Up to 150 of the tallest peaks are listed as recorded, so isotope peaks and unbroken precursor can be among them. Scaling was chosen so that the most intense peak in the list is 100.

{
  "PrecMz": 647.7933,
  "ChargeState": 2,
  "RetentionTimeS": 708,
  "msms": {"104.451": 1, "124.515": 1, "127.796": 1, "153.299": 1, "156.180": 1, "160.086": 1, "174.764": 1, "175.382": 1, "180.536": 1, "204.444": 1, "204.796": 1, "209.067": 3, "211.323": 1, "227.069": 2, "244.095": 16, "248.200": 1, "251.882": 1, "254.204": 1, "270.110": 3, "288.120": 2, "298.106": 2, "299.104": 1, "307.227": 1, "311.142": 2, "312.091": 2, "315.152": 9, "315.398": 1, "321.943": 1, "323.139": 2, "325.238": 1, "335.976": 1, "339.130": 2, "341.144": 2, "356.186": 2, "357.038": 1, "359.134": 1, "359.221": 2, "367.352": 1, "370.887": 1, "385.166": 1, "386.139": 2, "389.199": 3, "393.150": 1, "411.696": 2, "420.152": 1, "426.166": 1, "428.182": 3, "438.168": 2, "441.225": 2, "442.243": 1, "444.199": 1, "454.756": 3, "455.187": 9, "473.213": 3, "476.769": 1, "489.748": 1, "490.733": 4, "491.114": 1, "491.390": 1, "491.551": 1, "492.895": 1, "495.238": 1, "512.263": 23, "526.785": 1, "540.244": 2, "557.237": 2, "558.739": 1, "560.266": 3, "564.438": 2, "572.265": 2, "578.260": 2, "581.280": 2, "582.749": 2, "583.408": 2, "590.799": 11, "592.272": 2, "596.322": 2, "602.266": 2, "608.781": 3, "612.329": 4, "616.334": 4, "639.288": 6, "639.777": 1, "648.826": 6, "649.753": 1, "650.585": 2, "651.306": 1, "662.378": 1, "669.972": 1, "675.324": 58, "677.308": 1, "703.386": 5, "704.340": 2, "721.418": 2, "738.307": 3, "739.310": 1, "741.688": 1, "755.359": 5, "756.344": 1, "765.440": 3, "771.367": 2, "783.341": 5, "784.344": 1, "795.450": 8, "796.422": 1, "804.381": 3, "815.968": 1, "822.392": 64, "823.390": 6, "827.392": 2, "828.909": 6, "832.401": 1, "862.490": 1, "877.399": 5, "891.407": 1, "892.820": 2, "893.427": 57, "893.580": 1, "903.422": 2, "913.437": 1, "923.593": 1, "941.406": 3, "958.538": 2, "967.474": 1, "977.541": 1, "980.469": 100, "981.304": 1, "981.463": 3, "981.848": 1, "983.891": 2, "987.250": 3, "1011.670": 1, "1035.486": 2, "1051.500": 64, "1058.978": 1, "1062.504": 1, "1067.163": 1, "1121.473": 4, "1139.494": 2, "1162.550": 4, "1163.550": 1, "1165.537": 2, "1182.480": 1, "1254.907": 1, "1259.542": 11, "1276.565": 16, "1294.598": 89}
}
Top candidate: DQASAFYAEHR [high, 99%]
PTMs: none; Error: -1.4 ppm; Cleavages seen: 7 of 10; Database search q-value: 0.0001; Observed mass: 1293.572 Da
Identified fragments: 441.225 y3, 512.263 y4, 675.324 y5, 822.392 y6, 411.696 y6 2+, 893.427 y7, 980.469 y8, 490.733 y8 2+, 1051.500 y9, 244.095 b2, 783.341 b7, 495.238 y4-NH3, 804.381 y6-H2O, 1162.550 y10-NH3, 581.280 y10-H2O 2+, 227.069 b2-NH3, 298.106 b3-NH3, 455.187 b5-H2O, 602.266 b6-H2O, 639.288 precursor-NH3 2+, 311.142 internal FY, 784.344 b7 isotope, 823.390 y6 isotope, 1163.550 y10-NH3 isotope

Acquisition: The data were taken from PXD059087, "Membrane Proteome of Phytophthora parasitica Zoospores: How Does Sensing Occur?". The sample was taken from Phytophthora nicotianae. The proteins had been digested by trypsin. MS instrument: timsTOF Pro.